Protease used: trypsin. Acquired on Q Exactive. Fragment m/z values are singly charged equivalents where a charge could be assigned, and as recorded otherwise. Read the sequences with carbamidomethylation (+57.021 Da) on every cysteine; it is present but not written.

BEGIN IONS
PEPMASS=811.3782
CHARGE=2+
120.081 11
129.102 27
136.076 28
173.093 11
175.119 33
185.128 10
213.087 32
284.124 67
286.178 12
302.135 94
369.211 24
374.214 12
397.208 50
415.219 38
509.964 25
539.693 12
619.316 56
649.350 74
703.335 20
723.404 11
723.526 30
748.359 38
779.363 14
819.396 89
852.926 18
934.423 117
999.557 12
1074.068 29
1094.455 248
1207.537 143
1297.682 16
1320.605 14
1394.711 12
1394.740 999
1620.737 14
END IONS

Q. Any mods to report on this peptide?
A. None to report.

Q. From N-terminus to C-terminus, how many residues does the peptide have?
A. It has 15 residues.

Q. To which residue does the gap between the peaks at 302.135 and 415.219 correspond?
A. A residue mass of 113.084, that of leucine or isoleucine (L/I), matches the observed gap of 113.084.

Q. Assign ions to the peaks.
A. TA internal (173.093); y(1) (175.119); AL internal (185.128); b(2)-H2O (213.087); b(3)-H2O (284.124); TAL internal (286.178); b(3) (302.135); y(3) (374.214); b(4)-H2O (397.208); b(4) (415.219); y(6) (619.316); y(7) (748.359); y(8) (819.396); y(9) (934.423); y(10) (1094.455); y(11) (1207.537)

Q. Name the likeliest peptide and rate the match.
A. ETALLCDAESSAAQR [99%]

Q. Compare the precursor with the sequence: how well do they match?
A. The m/z should be 811.3780 in theory, so the error is +0.3 ppm.

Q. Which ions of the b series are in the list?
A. b3 and b4.

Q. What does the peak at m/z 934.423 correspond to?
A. The peak at m/z 934.423 is y(9): the last 9 residues (DAESSAAQR), charge 1+.

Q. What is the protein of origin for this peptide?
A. Aminopeptidase (Tb11.02.1070, Q386F5), residues 292 to 306.